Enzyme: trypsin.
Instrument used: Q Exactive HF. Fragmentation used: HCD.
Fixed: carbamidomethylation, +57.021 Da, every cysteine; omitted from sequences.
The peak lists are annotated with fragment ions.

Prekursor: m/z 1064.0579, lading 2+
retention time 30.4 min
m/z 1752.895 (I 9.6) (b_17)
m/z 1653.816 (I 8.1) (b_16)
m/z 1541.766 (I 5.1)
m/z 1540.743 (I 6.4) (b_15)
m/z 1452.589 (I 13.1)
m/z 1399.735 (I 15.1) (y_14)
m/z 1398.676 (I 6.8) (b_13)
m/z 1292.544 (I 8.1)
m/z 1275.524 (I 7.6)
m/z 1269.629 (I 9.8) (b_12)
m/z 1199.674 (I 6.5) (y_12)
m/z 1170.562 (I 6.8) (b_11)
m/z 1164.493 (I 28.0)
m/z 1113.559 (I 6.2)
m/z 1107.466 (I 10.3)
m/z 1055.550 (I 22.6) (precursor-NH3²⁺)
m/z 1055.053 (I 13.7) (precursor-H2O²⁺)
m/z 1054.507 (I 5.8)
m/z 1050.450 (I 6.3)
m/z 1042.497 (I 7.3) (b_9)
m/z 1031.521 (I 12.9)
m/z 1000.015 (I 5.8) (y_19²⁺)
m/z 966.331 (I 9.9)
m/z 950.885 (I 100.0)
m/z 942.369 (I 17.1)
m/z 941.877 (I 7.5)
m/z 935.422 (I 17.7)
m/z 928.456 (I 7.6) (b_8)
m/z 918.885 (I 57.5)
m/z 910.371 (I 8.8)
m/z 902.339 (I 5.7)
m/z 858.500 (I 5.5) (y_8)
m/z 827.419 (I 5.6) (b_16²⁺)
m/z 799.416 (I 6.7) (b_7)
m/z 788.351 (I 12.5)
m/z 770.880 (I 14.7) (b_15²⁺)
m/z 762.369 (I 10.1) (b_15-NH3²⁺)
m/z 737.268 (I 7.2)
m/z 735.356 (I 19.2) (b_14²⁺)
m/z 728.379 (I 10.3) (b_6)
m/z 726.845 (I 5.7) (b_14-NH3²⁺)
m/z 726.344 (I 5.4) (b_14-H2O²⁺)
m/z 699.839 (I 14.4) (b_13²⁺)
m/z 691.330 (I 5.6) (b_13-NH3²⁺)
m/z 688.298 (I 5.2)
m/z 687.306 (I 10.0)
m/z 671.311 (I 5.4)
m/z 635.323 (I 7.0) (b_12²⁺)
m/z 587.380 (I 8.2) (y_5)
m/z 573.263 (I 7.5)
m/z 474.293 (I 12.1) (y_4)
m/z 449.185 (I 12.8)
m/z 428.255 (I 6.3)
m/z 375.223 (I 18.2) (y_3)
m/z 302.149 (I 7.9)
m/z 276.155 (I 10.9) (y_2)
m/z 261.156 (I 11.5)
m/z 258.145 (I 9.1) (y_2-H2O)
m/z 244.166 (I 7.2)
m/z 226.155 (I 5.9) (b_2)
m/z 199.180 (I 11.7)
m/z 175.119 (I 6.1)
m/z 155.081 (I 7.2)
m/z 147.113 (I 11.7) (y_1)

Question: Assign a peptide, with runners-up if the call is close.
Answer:
* KPCQTIAENAGVEAALVVEK [0.99]

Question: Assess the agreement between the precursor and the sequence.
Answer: Taking 1064.0594 as the calculated m/z, the error equals -1.4 ppm.

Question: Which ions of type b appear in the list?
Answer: b2, b6, b7, b8, b9, b11, b12, b13, b14, b15, b16 and b17.